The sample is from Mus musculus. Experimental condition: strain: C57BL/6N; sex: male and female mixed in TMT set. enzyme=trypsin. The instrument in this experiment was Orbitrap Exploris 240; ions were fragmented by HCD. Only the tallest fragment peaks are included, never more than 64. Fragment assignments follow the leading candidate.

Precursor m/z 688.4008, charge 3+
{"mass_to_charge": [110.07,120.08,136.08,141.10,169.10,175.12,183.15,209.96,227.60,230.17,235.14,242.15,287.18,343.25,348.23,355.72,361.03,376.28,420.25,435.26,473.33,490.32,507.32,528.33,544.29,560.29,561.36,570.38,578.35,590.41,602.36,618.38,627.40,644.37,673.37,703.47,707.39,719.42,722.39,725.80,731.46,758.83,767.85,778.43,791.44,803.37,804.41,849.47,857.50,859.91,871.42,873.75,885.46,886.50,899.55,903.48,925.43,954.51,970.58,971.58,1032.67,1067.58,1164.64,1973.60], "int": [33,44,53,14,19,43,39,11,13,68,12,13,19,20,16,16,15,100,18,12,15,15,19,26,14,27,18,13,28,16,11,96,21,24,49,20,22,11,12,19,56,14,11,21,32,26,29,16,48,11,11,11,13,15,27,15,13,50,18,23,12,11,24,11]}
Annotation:
- y1, 175.12
- y6, 644.37
- y7, 791.44
- y8, 954.51
- y9, 1067.58
- y10, 1164.64
- b1, 343.25
- b2, 490.32
- b3, 561.36
- b4, 618.38
- b5, 731.46
- b7, 899.55
- y15-H2O++, 778.43
- a5, 703.47
- internal AGI, 242.15
- F immonium, 120.08
- Y immonium, 136.08
- whole tag, 230.17
Candidates, best first:
  [+229.1629]-IFAGIPAPIYFGALIDR, 0.50
  [+229.1629]-LFAGIPAPIYFGALIDR, 0.50